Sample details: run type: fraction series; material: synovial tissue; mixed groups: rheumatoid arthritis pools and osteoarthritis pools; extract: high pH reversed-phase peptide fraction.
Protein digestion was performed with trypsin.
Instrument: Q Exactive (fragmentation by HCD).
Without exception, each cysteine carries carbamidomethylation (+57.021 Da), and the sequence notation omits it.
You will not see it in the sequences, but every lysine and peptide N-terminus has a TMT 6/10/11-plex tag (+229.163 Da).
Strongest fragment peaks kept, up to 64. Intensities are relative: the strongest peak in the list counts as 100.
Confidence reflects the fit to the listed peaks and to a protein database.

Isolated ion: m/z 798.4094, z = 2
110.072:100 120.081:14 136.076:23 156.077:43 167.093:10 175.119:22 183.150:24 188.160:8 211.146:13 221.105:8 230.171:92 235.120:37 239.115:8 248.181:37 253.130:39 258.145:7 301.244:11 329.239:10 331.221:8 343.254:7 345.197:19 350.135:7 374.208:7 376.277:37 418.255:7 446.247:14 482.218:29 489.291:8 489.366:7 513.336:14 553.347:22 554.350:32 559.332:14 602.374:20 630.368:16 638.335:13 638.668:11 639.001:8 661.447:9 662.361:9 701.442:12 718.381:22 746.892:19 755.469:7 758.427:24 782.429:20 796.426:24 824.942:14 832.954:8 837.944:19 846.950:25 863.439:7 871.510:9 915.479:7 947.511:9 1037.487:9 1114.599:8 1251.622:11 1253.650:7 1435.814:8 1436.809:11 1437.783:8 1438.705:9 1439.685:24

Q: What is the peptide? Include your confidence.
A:
- DTLAQLQDCFR, high

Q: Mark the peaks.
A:
* 120.08 = immonium F
* 175.12 = y(1)
* 230.17 = cleaved tag
* 345.20 = b(1)
* 418.26 = a(2)
* 446.25 = b(2)
* 482.22 = y(3)
* 559.33 = b(3)
* 602.37 = a(4)
* 630.37 = b(4)
* 758.43 = b(5)
* 871.51 = b(6)
* 1037.49 = y(8)
* 1114.60 = b(8)
* 1251.62 = y(10)